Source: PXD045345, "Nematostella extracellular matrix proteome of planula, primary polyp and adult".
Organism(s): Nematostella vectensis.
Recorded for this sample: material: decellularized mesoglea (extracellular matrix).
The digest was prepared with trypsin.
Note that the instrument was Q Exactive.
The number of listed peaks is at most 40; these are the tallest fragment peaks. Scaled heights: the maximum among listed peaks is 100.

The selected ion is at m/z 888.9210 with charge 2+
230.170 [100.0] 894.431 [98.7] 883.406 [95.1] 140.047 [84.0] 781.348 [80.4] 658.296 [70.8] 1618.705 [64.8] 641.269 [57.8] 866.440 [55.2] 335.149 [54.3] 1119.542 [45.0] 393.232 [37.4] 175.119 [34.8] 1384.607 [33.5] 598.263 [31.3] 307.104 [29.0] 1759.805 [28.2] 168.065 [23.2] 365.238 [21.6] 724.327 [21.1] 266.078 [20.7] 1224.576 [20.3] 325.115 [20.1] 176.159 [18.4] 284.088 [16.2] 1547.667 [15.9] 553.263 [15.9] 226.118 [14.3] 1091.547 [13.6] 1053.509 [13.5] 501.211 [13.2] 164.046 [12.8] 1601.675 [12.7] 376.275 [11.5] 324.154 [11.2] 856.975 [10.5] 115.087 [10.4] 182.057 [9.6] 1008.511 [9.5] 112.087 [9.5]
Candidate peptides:
1) (+229.16)-YC(+57.02)GNGIPQPPEC(+57.02)R (secure, 99%)
PTMs: a TMT 6/10/11-plex tag on the N-terminus, carbamidomethylation on C2 and carbamidomethylation on C12
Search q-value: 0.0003
Residues whose order the peaks leave open: G3-N4, P7-Q8, P9-E11
Peak annotations: imm(R-NH3) (112.087), y1 (175.119), int PQ (226.118), whole tag (230.170), int PPE (324.154), y2 (335.149), a1 (365.238), b1 (393.232), b2 (553.263), y5-NH3 (641.269), y5 (658.296), b4 (724.327), b5 (781.348), a6 (866.440), y7 (883.406), b6 (894.431), y9 (1053.509), a8 (1091.547), b8 (1119.542), y11 (1224.576), y12 (1384.607)